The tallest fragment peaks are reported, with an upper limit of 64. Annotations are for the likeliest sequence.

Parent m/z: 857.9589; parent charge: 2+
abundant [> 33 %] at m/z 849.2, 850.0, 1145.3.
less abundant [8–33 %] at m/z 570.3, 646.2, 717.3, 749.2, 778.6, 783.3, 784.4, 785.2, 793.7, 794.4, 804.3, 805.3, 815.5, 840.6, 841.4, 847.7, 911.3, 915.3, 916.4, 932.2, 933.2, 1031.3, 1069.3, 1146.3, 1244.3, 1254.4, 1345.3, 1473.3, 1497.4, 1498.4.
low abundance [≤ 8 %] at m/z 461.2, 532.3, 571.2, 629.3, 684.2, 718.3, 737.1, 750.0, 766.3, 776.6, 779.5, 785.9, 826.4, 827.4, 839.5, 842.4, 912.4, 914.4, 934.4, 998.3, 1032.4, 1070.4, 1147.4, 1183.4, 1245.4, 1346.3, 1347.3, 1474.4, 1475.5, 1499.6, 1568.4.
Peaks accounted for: 461.2 = y4 | 532.3 = y5 | 646.2 = y6 | 717.3 = y7 | 804.3 = y8 | 932.2 = y9 | 1031.3 = y10 | 1145.3 = y11 | 1244.3 = y12 | 1345.3 = y13 | 1473.3 = y15 | 737.1 = y15²⁺ | 793.7 = y16²⁺ | 570.3 = b6 | 684.2 = b7 | 783.3 = b8 | 911.3 = b9 | 998.3 = b10 | 1069.3 = b11 | 1183.4 = b12 | 1254.4 = b13 | 1497.4 = b15 | 749.2 = b15²⁺ | 914.4 = y9-H2O | 766.3 = b8-NH3 | 849.2 = p-H2O²⁺ | 571.2 = b6 M+1 | 718.3 = y7 M+1 | 784.4 = b8 M+1 | 805.3 = y8 M+1 | 912.4 = b9 M+1 | 933.2 = y9 M+1 | 1032.4 = y10 M+1 | 1070.4 = b11 M+1 | 1146.3 = y11 M+1 | 1245.4 = y12 M+1 | 1346.3 = y13 M+1 | 1474.4 = y15 M+1 | 1498.4 = b15 M+1
Match: KLGATVNVQSANANEAK
How sure: high
Modified residues: none | Molecular formula: C71H123N23O26 | Calculated mass: 1713.9010 Da | Precursor mass error: +1.3 ppm | Intensity explained: 70% | Backbone bonds with an ion: 13 of 16 | Protein: D-xylose ABC transporter, periplasmic substrate-binding protein (Rpic_4913, B2UK96) | Protein positions: 56-72 | Neutral mass: 1713.903 Da

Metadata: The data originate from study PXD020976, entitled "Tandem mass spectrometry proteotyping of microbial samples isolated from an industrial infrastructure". Proteins were proteolysed with trypsin. Which instrument? LTQ Orbitrap. Fragment masses are of low resolution, good to about 0.5 m/z.